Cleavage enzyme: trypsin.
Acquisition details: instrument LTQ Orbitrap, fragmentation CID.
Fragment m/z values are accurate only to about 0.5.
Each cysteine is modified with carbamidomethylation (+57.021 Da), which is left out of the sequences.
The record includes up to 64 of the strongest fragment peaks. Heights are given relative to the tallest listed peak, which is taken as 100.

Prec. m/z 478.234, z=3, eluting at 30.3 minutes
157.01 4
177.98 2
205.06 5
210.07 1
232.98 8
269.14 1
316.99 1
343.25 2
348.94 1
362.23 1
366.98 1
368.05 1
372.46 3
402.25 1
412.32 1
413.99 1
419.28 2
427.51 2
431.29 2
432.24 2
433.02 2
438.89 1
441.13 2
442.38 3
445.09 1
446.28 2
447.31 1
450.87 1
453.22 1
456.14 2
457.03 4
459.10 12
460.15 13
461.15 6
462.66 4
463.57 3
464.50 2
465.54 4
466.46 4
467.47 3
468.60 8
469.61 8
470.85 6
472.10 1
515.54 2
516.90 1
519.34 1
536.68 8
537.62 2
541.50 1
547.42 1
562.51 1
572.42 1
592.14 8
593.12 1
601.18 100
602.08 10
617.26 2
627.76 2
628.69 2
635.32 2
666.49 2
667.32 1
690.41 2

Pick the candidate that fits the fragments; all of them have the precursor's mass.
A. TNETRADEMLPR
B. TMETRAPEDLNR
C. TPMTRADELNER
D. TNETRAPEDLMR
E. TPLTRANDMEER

B.

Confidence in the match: fairly high, 95%
Peak identities: 372.46 y6++, 536.68 y9++, 232.98 b2, 459.10 b8++, 205.06 a2, 592.14 y10-H2O++ or y10-NH3++, 601.18 y10++ or b5-H2O